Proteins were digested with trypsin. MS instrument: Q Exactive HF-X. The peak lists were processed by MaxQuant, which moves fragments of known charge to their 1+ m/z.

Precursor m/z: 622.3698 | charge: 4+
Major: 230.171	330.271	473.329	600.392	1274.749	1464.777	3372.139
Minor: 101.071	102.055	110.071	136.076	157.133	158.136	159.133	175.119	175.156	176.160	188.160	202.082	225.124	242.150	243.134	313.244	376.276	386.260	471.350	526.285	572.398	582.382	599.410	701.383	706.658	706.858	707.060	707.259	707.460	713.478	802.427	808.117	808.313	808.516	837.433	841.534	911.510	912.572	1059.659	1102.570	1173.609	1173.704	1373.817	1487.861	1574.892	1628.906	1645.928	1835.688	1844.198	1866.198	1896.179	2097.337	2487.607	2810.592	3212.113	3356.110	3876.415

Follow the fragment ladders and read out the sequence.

In neutral form, the 4+ precursor at m/z 622.3698 has a mass of 2485.450 Da.

y fragments, read from the C-terminus, starting with one water and one proton (19.018):
y1 376.276: +357.258 = K(+229.16)
y2 473.329: +97.053 = P
y? 1059.659: +586.330 = a gap of unknown composition
y? 1173.704: +114.045 = N
y? 1274.749: +101.045 = T
y? 1373.817: +99.068 = V
y? 1487.861: +114.044 = N
y? 1574.892: +87.031 = S
y? 1645.928: +71.036 = A
Final y -> MH+: 840.53 = a gap of unknown composition

b ladder, starting at 1.007 for a proton, read from the N-terminus:
b2 243.134: +242.127 = possibly E + L/I
b3 600.392: +357.258 = K(+229.16)
b4 713.478: +113.086 = L/I
b5 841.534: +128.056 = Q
b6 912.572: +71.038 = A

Together the steps give [242.127]K[+229.1629]LQASNVTN[586.330]PK[+229.1629], with each open stretch written as its mass. Read L as L or I.

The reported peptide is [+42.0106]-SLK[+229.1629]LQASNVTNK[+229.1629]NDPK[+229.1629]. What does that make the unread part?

Gap 242.127 -> [+42.0106]-SL (242.127)
Gap 586.330 -> K[+229.1629]ND (586.328)
Peptide mass: 2485.447 Da (calculated).

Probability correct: 99%
Assignments:
376.276: y1
473.329: y2
1059.659: y5
1173.704: y6
1274.749: y7
1373.817: y8
1487.861: y9
1574.892: y10
1645.928: y11
243.134: b2
600.392: b3
713.478: b4
841.534: b5
912.572: b6
1628.906: y11-NH3
225.124: b2-H2O
582.382: b3-H2O
102.055: a1
572.398: a3
202.082: int(SN)
242.150: int(LQ)
471.350: int(LK[+229.1629])
599.410: int(K[+229.1629]LQ)
701.383: int(NK[+229.1629]ND)
101.071: immonium Q
230.171: intact tag